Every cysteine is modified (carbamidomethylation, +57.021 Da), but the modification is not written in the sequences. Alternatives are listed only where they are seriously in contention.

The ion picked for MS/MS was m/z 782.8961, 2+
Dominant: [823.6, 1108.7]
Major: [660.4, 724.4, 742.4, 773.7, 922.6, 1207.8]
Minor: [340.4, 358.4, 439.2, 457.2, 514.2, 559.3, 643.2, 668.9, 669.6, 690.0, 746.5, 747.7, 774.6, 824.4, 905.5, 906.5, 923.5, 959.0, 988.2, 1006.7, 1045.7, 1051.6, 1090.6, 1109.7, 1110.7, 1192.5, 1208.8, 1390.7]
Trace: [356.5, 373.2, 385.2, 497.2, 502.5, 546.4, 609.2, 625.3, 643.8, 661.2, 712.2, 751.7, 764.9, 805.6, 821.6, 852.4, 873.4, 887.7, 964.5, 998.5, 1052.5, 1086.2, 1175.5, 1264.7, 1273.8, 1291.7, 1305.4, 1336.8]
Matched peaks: [(373.2, "y3 +VVR"), (502.5, "y4 +E"), (559.3, "y5 +G"), (660.4, "y6 +T"), (823.6, "y7 +Y"), (922.6, "y8 +V"), (1051.6, "y9 +E"), (1108.7, "y10 +G"), (1207.8, "y11 +V"), (1336.8, "y12 +E"), (668.9, "y12^2"), (358.4, "b3 +EVE"), (457.2, "b4 +V"), (514.2, "b5 +G"), (643.2, "b6 +E"), (742.4, "b7 +V"), (905.5, "b8 +Y"), (1006.7, "b9 +T"), (1192.5, "b11 +GE"), (1291.7, "b12 +V"), (1390.7, "b13 +V"), (356.5, "y3-NH3"), (805.6, "y7-H2O"), (1090.6, "y10-H2O"), (340.4, "b3-H2O"), (439.2, "b4-H2O"), (497.2, "b5-NH3"), (625.3, "b6-H2O"), (724.4, "b7-H2O"), (1045.7, "b10-H2O"), (1273.8, "b12-H2O"), (773.7, "precursor-H2O^2"), (661.2, "y6 iso1"), (824.4, "y7 iso1"), (923.5, "y8 iso1"), (1052.5, "y9 iso1"), (1109.7, "y10 iso1"), (1208.8, "y11 iso1")]
ID: EVEVGEVYTGEVVR
Assignment confidence: confident, 99%
Lower-ranked matches: n/a
Mods: none
Elemental formula: C68H109N17O25
Monoisotopic mass: 1563.7781 Da
Precursor error: -0.3 ppm
Share of listed intensity explained: 78%
Bond coverage: 12 of 13
Protein: Polyribonucleotide nucleotidyltransferase (pnp, A0AAC9QWQ6)
Location: 614-627
Taxon: Eubacterium limosum
Precursor neutral mass: 1563.778 Da

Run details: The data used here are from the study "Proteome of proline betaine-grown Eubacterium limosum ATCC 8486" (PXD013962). Species sampled: Eubacterium limosum. Sample conditions: strain: ATCC 8486; material: cells; medium: defined medium with 50 mM proline betaine; treatment: growth substrate proline betaine. Digested with trypsin. MS instrument: Orbitrap Fusion. MS2 resolution: low (0.5 m/z tolerance).